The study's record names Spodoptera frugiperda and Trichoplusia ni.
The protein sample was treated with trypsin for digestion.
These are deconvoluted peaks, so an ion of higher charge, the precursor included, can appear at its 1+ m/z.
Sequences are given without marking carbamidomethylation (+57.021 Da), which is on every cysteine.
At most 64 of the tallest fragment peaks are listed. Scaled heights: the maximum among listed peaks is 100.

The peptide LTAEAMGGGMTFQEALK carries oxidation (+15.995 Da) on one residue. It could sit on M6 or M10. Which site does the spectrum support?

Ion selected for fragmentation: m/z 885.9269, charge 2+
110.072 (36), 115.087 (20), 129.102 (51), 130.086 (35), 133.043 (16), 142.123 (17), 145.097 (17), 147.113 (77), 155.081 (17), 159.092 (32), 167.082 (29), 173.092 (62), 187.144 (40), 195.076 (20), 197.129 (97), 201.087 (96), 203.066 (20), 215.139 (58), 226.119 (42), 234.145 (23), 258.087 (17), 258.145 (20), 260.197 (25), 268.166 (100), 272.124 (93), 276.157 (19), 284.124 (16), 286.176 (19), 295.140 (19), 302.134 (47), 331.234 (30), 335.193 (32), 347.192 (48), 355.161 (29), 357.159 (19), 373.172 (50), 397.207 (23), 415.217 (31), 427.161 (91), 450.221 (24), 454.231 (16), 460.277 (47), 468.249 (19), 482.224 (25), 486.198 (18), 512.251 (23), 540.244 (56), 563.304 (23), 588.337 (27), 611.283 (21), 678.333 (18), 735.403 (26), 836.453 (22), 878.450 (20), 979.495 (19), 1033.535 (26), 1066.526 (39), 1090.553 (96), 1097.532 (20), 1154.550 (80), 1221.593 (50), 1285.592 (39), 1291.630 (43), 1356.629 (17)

The modification is assigned to M10: LTAEAMGGGM[+15.9949]TFQEALK. Supporting ion data: y10 at 1097.532 and y11 at 1154.550. Fit: M10, not M6.

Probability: 99%
Fragment annotation:
129.10  y1-18
130.09  y1-17
147.11  y1
187.14  a2
197.13  b2-18
215.14  b2
260.20  y2
268.17  b3-18
272.12  int. AEA
284.12  int. TAE-18
286.18  b3
302.13  int. TAE
331.23  y3
373.17  int. TAEA
397.21  b4-18
415.22  b4
460.28  y4
468.25  b5-18
588.34  y5
735.40  y6
836.45  y7
1033.54  y10-64
1090.55  y11-64
1097.53  y10
1154.55  y11
1221.59  y12-64
1285.59  y12
1356.63  y13